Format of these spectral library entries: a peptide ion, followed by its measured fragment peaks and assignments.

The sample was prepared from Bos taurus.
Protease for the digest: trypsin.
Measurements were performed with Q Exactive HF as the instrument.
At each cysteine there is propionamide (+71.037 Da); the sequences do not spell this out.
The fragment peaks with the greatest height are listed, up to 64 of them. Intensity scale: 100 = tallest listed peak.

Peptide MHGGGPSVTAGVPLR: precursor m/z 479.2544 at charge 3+
102.0553	17	?
110.0714	17	imm H
120.0814	10	?
124.1009	7	?
125.5732	7	?
129.0663	8	internal-AG
129.1024	29	?
136.0758	21	?
145.0972	12	internal-TA-CO
172.6740	7	?
173.0924	20	internal-TA
173.1284	10	?
175.1189	38	y1+
183.1127	12	?
193.1320	7	y3++
212.9563	16	?
212.9803	15	?
217.3695	7	?
230.1134	10	internal-TAG
253.0918	8	?
269.1062	16	b2+
272.1705	14	?
301.1894	7	?
346.3722	8	?
348.1671	11	?
368.2298	14	y3-NH3+
385.2552	62	y3+
403.6853	18	b9-H2O++
440.1696	15	b5+
451.2272	9	?
470.7483	9	?
484.3232	17	y4+
541.3444	100	y5+
606.2441	35	b7-H2O+
612.3810	46	y6+
624.2520	27	b7+
705.3076	10	b8-H2O+
713.4265	47	y7+
723.3270	20	b8+
806.3612	9	b9-H2O+
1246.4259	7	?
Chance of being right: 99%

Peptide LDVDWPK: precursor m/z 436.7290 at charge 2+
61.3457	2	?
70.0657	7	imm P
70.3417	2	?
72.0813	14	imm V
84.0448	3	?
86.0907	3	?
86.0968	100	imm L/I
86.1031	3	?
88.0395	3	imm D
89.6942	2	?
110.0712	4	?
120.0809	4	?
129.1024	5	y1-H2O+
130.0860	2	y1-NH3+
136.0757	3	?
147.1128	7	y1+
157.1338	4	?
159.0779	2	?
159.0918	25	imm W
170.0595	3	?
173.1285	28	?
175.1186	5	?
183.1120	9	?
185.1290	2	?
200.7488	2	?
201.1235	53	a2+
204.1330	2	?
226.1192	4	?
226.1557	3	y2-H2O+
229.1179	26	b2+
244.1654	27	y2+
303.5527	3	?
317.2184	4	?
327.6819	3	?
430.2443	7	y3+
485.3067	9	?
545.2724	3	y4+
574.3523	5	?
618.8400	2	?
627.2001	2	?
644.3424	12	y5+
645.3956	15	?
671.3840	4	?
759.3675	11	y6+
760.3580	2	?
Chance of being right: 99%

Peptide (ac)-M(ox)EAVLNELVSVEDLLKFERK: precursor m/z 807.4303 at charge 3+
190.0536	100	b1+
201.0875	11	internal-EA
244.0940	15	internal-NE
282.9801	9	?
300.1560	12	internal-EAV
303.5668	15	?
319.0963	68	b2+
357.1788	14	internal-LNE
390.1329	92	b3+
418.6382	9	?
489.2040	23	b4+
579.3245	11	y4+
652.8638	8	?
682.3790	17	y11++
788.4608	24	y13++
822.4200	17	?
845.3699	11	b7+
852.9783	15	y14++
902.4947	10	?
910.0027	37	y15++
935.5075	12	?
941.2079	10	?
953.4092	11	?
966.5462	63	y16++
1016.0770	52	y17++
1027.4840	10	?
1051.5939	15	y18++
1052.0962	23	y18++ iso1
1054.4642	15	?
1107.0880	10	?
1116.1222	23	y19++
1177.6489	18	y9+
1363.7523	39	y11+
Chance of being right: 99%

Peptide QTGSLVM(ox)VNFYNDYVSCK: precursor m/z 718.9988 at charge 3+
167.0821	17	?
175.1200	18	?
185.0933	16	?
201.1228	12	internal-SL
207.1126	16	?
214.1186	28	internal-VN
219.1147	17	internal-VM(ox)-CO
230.1141	15	b2+
235.1068	17	?
247.1110	18	internal-VM(ox)
251.0993	12	?
258.1452	18	internal-GSL
276.1569	20	?
283.1446	12	?
292.1300	21	?
303.5757	15	?
306.1443	18	?
321.1594	34	y2+
326.1705	12	?
339.1300	14	?
358.1727	27	?
361.1529	18	internal-M(ox)VN
367.1804	29	?
391.1827	16	?
393.1393	16	internal-YND
408.1914	100	y3+
424.2173	15	?
432.2484	17	?
444.2015	15	?
452.2151	29	?
458.2455	13	?
469.2417	19	b5-H2O+
470.2291	12	b5-NH3+
474.1837	20	?
487.2542	13	b5+
507.2607	40	y4+
545.2574	19	?
555.2388	12	?
568.3057	47	b6-H2O+
569.2961	34	b6-NH3+
573.2527	13	?
586.3182	33	b6+
601.3204	100	?
602.2745	21	?
603.8019	21	?
604.3088	21	?
660.3439	33	?
670.3198	38	y5+
714.4019	16	?
715.3469	40	b7-H2O+
716.3314	18	b7-NH3+
716.8892	36	?
733.3525	23	b7+
773.4286	65	?
785.3538	36	y6+
814.4228	14	b8-H2O+
899.3919	77	y7+
941.4749	28	?
1062.4548	74	y8+
1072.5852	23	?
1209.5260	35	y9+
1323.5651	26	y10+
1535.6941	12	?
1545.8575	18	?
Chance of being right: 99%

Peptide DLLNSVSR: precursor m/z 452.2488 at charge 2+
70.0654	2	?
72.0814	4	imm V
75.0397	1	?
84.0449	1	?
84.0811	3	?
86.0969	65	imm L/I
88.0397	6	a1+
102.0548	2	?
110.0712	2	?
120.0810	7	?
129.1022	5	?
130.0862	2	?
136.0755	3	?
141.1018	2	?
143.1179	1	?
147.1123	2	?
156.1011	2	?
175.1191	7	y1+
183.1125	8	?
184.0977	1	?
199.1799	3	?
200.1398	1	internal-LN-CO
201.1234	100	a2+
201.1414	1	?
211.1074	2	b2-H2O+
212.9609	3	?
218.1494	1	?
228.1346	4	internal-LN
229.1182	51	b2+
229.1441	2	?
245.1235	3	y2-NH3+
262.1504	9	y2+
272.6468	1	y5-H2O++
296.1960	2	?
324.1895	1	b3-H2O+
329.1860	2	y6-H2O++
329.6819	2	y6-NH3++
342.2021	3	b3+
361.2186	5	y3+
369.2122	2	?
386.1477	1	?
448.2514	24	y4+
527.2499	1	?
544.2829	3	y5-H2O+
545.2665	8	y5-NH3+
562.2939	54	y5+
657.3652	1	y6-H2O+
658.3494	5	y6-NH3+
675.3774	37	y6+
848.6677	1	?
Chance of being right: 99%